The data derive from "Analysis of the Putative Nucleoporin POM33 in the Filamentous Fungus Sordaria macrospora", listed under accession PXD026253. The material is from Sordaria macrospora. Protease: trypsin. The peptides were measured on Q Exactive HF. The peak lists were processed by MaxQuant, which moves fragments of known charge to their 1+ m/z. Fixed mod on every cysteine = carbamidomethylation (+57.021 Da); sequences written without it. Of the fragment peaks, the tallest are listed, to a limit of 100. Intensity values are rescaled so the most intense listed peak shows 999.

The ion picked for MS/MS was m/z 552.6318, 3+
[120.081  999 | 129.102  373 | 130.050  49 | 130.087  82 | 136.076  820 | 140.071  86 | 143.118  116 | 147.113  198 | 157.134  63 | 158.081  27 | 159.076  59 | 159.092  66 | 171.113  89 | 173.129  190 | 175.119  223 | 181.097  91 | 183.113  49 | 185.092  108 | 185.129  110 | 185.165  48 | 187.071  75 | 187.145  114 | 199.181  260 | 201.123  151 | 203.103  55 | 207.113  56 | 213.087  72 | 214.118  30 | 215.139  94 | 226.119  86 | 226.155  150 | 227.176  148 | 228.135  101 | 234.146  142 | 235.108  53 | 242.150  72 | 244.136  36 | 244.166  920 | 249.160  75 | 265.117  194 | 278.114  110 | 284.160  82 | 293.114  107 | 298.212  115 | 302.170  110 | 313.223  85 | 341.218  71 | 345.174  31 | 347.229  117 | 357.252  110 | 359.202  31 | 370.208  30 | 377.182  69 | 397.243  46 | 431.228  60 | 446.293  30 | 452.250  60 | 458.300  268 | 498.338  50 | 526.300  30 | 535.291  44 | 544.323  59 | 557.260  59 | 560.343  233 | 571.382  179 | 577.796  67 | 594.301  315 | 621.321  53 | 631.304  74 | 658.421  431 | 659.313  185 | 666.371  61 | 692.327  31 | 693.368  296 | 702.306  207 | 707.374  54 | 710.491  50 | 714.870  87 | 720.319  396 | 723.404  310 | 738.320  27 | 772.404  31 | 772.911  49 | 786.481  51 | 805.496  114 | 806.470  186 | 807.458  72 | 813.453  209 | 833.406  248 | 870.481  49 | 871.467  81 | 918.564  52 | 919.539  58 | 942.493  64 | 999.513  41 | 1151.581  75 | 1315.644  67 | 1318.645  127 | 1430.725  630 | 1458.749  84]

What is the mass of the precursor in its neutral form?
1654.874 Da. Working: subtract the proton mass 1.00728 from the m/z, then multiply by 3.

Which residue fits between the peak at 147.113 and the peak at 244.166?
Difference 97.053, in line with proline (P) (residue mass 97.053).

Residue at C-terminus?
Lysine (K).

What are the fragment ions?
147.113 -> y1 | 244.166 -> y2 | 357.252 -> y3 | 458.300 -> y4 | 571.382 -> y5 | 658.421 -> y6 | 805.496 -> y7 | 918.564 -> y8 | 738.320 -> b6 | 129.102 -> y1-H2O | 130.087 -> y1-NH3 | 226.155 -> y2-H2O | 213.087 -> b2-H2O | 557.260 -> b5-H2O | 720.319 -> b6-H2O | 833.406 -> b7-H2O | 203.103 -> a2 | 284.160 -> internal SIT-H2O | 302.170 -> internal SIT | 120.081 -> immonium F | 136.076 -> immonium Y

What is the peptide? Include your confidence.
* ETTDKYLFSITLPK, very strong, 99%

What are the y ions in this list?
y1, y2, y3, y4, y5, y6, y7 and y8.